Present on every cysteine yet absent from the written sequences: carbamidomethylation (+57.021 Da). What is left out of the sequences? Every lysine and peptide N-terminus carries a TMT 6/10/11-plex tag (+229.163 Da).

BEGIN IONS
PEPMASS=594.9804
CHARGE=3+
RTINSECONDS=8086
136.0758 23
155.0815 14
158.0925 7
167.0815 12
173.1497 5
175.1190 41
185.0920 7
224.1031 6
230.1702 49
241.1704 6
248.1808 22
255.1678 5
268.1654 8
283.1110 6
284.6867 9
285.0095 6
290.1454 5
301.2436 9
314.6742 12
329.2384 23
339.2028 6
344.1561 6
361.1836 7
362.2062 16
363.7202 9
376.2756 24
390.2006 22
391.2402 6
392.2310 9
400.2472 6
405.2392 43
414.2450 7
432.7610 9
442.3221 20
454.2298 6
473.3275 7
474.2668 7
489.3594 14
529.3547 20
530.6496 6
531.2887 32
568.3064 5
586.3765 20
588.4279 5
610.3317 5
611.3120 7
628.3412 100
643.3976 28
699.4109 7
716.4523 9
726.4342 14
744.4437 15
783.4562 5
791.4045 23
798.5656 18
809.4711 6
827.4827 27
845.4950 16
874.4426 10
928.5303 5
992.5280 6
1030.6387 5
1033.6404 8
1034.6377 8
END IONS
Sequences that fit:
* VLSGGTTM(+15.99)YPGIADR | 99%
PTMs: oxidation on M8 | Calculated monoisotopic mass: 1781.9185 Da | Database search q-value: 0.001 | Precursor neutral mass: 1781.919 Da | Specificity: one end was not made by the enzyme | Stretches of unproven order: none
Explained peaks:
136.0758 immonium Y
155.0815 internal PG
158.0925 y1-NH3
175.1190 y1
230.1702 tag ion
268.1654 internal PGI
290.1454 y2
301.2436 a1
314.6742 y6^2
329.2384 b1
339.2028 internal PGIA
344.1561 y3-NH3
361.1836 y3
442.3221 b2
454.2298 internal PGIAD
474.2668 y4
529.3547 b3
531.2887 y5
586.3765 b4
610.3317 y6-H2O
611.3120 y6-NH3
628.3412 y6
643.3976 b5
716.4523 a6
726.4342 b6-H2O
744.4437 b6
791.4045 y7
827.4827 b7-H2O
845.4950 b7
874.4426 y8-CH4SO
928.5303 b8-CH4SO
992.5280 b8

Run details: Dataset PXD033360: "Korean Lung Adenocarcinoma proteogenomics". Derived from Homo sapiens. Conditions of this sample: material: lung tissue; clinical group: never-smoker lung adenocarcinoma without EGFR or ALK alteration; extract: tryptic peptides, high-pH reversed-phase fraction, global proteome; fraction: 23. The proteins had been digested by trypsin. The instrument in this experiment was Q Exactive; ions were fragmented by HCD.